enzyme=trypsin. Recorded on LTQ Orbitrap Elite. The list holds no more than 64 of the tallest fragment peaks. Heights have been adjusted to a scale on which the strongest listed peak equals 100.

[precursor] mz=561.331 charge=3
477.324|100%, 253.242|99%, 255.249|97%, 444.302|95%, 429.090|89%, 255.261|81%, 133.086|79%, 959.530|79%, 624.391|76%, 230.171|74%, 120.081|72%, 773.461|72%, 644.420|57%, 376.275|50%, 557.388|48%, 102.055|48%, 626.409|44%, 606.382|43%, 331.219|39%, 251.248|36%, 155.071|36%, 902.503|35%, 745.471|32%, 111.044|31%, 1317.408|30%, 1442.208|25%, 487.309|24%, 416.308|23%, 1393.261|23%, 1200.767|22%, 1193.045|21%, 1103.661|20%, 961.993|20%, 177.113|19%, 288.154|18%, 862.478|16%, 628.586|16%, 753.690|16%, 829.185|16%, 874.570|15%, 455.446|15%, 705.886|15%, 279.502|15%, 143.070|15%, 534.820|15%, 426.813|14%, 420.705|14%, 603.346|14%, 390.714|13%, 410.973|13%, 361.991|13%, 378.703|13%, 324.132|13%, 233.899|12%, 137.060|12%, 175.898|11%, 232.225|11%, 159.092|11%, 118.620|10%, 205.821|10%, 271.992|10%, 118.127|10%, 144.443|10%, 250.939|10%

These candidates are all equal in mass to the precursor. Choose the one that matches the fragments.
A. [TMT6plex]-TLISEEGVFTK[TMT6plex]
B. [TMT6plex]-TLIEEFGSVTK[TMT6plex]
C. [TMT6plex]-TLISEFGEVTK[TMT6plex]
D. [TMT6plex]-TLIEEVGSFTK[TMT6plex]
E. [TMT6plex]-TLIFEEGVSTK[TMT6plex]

A, [TMT6plex]-TLISEEGVFTK[TMT6plex]. Count of matched b and y ions: 10 for A, 5 for B, 7 for C, 6 for D and 5 for E.

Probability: 0.99
Assignments: {"y1 +K[TMT6plex]": 376.275, "y2 +T": 477.324, "y3 +F": 624.391, "b1 +[TMT6plex]-T": 331.219, "b2 +L": 444.302, "b3 +I": 557.388, "b4 +S": 644.420, "b5 +E": 773.461, "b6 +E": 902.503, "b7 +G": 959.530, "y3-H2O": 606.382, "b4-H2O": 626.409, "a2": 416.308, "a5": 745.471, "E immonium": 102.055, "F immonium": 120.081, "cleaved tag": 230.171}